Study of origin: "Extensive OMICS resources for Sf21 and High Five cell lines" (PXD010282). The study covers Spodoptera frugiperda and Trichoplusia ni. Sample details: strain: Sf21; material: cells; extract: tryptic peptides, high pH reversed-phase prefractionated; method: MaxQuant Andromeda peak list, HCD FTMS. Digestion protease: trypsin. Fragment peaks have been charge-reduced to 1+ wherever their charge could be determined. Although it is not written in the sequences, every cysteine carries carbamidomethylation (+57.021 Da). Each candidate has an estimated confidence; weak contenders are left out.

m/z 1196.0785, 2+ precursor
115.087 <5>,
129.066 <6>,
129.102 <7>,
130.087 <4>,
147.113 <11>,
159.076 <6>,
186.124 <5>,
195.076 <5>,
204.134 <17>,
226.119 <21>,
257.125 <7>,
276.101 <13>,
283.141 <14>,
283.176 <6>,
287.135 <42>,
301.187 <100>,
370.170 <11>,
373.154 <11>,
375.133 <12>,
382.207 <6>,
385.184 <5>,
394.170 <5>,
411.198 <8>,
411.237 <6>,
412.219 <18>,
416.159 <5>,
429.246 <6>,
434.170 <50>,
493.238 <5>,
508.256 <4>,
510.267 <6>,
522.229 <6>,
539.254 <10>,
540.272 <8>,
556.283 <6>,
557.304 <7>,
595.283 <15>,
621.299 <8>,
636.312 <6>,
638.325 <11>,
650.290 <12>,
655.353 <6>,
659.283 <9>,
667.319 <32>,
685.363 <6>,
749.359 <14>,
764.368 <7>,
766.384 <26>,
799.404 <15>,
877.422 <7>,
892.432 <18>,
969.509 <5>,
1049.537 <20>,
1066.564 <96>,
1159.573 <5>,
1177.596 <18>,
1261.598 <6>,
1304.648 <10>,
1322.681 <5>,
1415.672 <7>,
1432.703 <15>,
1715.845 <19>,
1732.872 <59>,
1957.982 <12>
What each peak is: 129.10 (y1-H2O), 130.09 (y1-NH3), 147.11 (y1), 159.08 (b2), 186.12 (y2-H2O), 204.13 (y2), 226.12 (int. PQ), 257.13 (int. QQ), 276.10 (int. QM[+15.9949]), 283.14 (int. QPG), 283.18 (y3-H2O), 287.14 (b3), 301.19 (y3), 370.17 (b4-CH4SO), 373.15 (int. QM[+15.9949]P), 382.21 (int. PGLN), 385.18 (int. QQQ), 411.20 (int. QPGQ), 411.24 (y4-H2O), 412.22 (y4-NH3), 416.16 (b4-H2O), 429.25 (y4), 434.17 (b4), 510.27 (int. PGLNQ), 539.25 (int. PGQQQ), 540.27 (y5-NH3), 557.30 (y5), 595.28 (b6-CH4SO), 636.31 (int. PQPGQQ), 638.33 (int. PGLNQQ), 659.28 (b6), 667.32 (int. PGQQQQ), 685.36 (y6), 749.36 (b8-CH4SO), 799.40 (y7), 877.42 (b9-CH4SO), 969.51 (y9), 1049.54 (y10-NH3), 1066.56 (y10), 1177.60 (y11-NH3), 1261.60 (b12-CH4SO), 1322.68 (y12), 1415.67 (b14-CH4SO), 1715.85 (y16-NH3), 1732.87 (y16), 1957.98 (y18)
Putative peptide: SAQM[+15.9949]PQPGQQQQPGLNQQQPGK (99%)
Formula: C98H159N33O35S | Precursor mass error: +1.1 ppm | Intensity explained: 83% | Backbone bonds with an ion: 14 of 21 | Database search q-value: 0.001 | Order not fixed by the main ion series: S1-A2, P5-Q6, P7-Q10, G14-L15